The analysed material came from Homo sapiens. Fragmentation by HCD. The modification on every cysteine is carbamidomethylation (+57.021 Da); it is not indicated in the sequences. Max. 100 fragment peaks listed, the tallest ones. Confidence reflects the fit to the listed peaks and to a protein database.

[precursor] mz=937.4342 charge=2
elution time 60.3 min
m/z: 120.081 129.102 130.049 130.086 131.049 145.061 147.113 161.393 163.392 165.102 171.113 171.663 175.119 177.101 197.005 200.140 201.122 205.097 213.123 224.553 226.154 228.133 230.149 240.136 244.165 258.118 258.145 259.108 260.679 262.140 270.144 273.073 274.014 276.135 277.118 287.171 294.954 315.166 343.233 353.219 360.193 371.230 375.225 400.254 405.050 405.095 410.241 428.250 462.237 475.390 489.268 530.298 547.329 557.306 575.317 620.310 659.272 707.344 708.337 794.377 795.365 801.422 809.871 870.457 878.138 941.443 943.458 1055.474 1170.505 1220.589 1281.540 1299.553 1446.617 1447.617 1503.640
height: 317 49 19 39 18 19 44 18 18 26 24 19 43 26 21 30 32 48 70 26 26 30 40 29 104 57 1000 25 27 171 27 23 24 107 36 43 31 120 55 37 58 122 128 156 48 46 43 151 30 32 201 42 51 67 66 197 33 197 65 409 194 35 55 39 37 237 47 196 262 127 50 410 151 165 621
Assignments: 147.113 -> y1, 262.140 -> y2, 375.225 -> y3, 489.268 -> y4, 620.310 -> y5, 707.344 -> y6, 794.377 -> y7, 941.443 -> y8, 1055.474 -> y9, 1170.505 -> y10, 1299.553 -> y11, 1446.617 -> y12, 1503.640 -> y13, 145.061 -> b2, 258.145 -> b3, 371.230 -> b4, 428.250 -> b5, 575.317 -> b6, 129.102 -> y1-H2O, 130.086 -> y1-NH3, 1281.540 -> y11-H2O, 240.136 -> b3-H2O, 353.219 -> b4-H2O, 410.241 -> b5-H2O, 557.306 -> b6-H2O, 230.149 -> a3, 343.233 -> a4, 400.254 -> a5, 171.113 -> int GL, 177.101 -> int GF-CO, 200.140 -> int NL-CO, 205.097 -> int GF, 228.133 -> int NL, 259.108 -> int FE-H2O, 277.118 -> int FE, 120.081 -> imm F, 1447.617 -> y12 iso1
Sequence: SGLLGFEDNFSSMNLDK
How sure: high
Theoretical neutral mass: 1872.8564 Da; Precursor error: -1.4 ppm; Cleavages seen: 15 of 16; Taxon: Homo sapiens; Neutral mass: 1872.854 Da